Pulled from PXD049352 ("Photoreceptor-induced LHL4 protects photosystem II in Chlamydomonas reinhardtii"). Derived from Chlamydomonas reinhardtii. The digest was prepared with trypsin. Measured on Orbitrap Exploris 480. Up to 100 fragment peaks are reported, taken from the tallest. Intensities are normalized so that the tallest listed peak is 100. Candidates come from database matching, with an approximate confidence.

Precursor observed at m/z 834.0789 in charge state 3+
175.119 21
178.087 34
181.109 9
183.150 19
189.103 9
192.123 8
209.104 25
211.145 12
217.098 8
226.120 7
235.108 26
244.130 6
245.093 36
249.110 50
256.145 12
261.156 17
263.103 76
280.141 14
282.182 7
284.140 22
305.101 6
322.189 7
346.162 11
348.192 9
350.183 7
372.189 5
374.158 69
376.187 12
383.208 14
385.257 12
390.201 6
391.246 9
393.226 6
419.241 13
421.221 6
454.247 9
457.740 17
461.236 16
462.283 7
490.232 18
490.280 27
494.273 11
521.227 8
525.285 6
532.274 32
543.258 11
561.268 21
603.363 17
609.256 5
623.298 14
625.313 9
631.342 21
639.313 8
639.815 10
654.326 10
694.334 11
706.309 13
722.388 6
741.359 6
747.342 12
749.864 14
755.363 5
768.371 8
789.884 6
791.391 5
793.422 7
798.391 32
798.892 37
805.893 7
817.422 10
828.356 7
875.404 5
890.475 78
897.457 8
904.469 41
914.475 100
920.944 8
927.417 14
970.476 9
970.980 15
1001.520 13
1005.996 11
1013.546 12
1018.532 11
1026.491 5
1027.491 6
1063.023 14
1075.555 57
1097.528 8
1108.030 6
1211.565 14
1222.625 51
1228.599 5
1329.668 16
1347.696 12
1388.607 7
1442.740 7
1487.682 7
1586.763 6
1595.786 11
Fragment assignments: a1 178.087, a2 235.108, y2-NH3 244.130, b2-H2O 245.093, y2 261.156, b2 263.103, a3 348.192, y3-H2O 372.189, b3 376.187, internal VPW 383.208, y3 390.201, internal PWVA 454.247, y8^2 457.740, y4 461.236, b4 490.232, b9-NH3^2 521.227, internal PWVAA 525.285, y5 532.274, b5-H2O 543.258, b5 561.268, y6 631.342, internal PWVAAE 654.326, y7 817.422, y8-NH3 897.457, y8 914.475, y16^2 920.944, y17^2 970.476, y17^2 13C 970.980, y18^2 1005.996, y9 1013.546, y19^2 1063.023, b11-NH3 1211.565, y12 1329.668, b12 1388.607, y13 1442.740, b13 1487.682, b14 1586.763
Top candidate: (ac)-YGLNAVC(cam)THLGC(cam)VVPWVAAENK
ID confidence: fairly confident, 85%
PTMs: acetylation on the N-terminus, carbamidomethylation on C7 and carbamidomethylation on C12 | Precursor mass error: +4.4 ppm | Explained intensity: 40% | Protein: Cytochrome b6-f complex iron-sulfur subunit, chloroplastic (petC, P49728) | Residues: 128-149 | Taxon: Chlamydomonas reinhardtii | Order not shown by the fragments: Y1-G2, C7-H9, G11-C12, N21-K22